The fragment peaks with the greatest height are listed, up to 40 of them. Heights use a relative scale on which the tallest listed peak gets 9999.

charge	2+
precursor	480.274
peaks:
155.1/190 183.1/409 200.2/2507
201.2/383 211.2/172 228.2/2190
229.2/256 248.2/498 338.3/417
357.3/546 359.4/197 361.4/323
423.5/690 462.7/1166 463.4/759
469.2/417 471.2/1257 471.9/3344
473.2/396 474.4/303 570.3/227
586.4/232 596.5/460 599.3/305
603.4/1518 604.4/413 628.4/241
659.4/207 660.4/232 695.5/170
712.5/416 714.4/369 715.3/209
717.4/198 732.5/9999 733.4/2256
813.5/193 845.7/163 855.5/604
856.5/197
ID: NLEELITK [99%]
Modified residues: none
Chemical formula: C42H74N10O15
Theoretical neutral mass: 958.5335 Da
Intensity explained: 70%
Bonds covered: 6 of 7
Order not fixed by the main ion series: E4-L5
Interpreted peaks: a2+ (200.2), b2-NH3+ (211.2), b2+ (228.2), y2+ (248.2), b3+ (357.3), y3+ (361.4), y7++ (423.5), b4-NH3+ (469.2), precursor-H2O++ (471.2), y5-NH3+ (586.4), b5+ (599.3), y5+ (603.4), y5+ isotope (604.4), b6+ (712.5), y6-H2O+ (714.4), y6-H2O+ isotope (715.3), y6+ (732.5), y6+ isotope (733.4), b7+ (813.5)

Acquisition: The sample was obtained from Magallana gigas. Recorded for this sample: material: gill mitochondria; extract: phosphoprotein-enriched mitochondrial proteins. The protease used was trypsin. Expect fragment mass errors of up to 0.5 m/z.